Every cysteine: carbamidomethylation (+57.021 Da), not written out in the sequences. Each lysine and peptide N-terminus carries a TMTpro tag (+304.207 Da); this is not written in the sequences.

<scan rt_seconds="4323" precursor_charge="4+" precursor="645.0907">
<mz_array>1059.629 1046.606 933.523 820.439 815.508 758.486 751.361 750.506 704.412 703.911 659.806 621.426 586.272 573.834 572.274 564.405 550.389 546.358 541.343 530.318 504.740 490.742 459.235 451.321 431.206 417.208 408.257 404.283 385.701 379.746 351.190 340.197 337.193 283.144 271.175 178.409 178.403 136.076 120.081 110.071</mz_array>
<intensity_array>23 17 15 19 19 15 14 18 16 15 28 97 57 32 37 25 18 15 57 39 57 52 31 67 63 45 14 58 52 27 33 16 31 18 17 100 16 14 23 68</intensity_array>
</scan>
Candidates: {"VHCCFYFISPFGHGLK": "confident, 99%"}
Modifications: only the fixed ones
Molecular formula: C109[13C]14H179N25[15N]4O27S2
Backbone bonds with an ion: 14 of 15
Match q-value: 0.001
Protein: Septin-2 (SEPTIN2, Q15019)
Residues: 146-161
Stretches of unproven order: P10-F11
Annotated peaks: 451.321 = y1, 564.405 = y2, 621.426 = y3, 758.486 = y4, 379.746 = y4^2, 815.508 = y5, 408.257 = y5^2, 1059.629 = y7, 530.318 = y7^2, 573.834 = y8^2, 703.911 = y10^2, 404.283 = b1, 541.343 = b2, 271.175 = b2^2, 351.190 = b3^2, 431.206 = b4^2, 504.740 = b5^2, 586.272 = b6^2, 659.806 = b7^2, 110.071 = immonium H, 120.081 = immonium F, 136.076 = immonium Y, 704.412 = y10^2 iso1

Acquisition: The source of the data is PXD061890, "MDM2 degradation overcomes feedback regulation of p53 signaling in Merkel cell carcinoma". Sample from Homo sapiens. Protein cleavage by trypsin. Peptides were fragmented with HCD and the spectra were recorded on Orbitrap Fusion Lumos.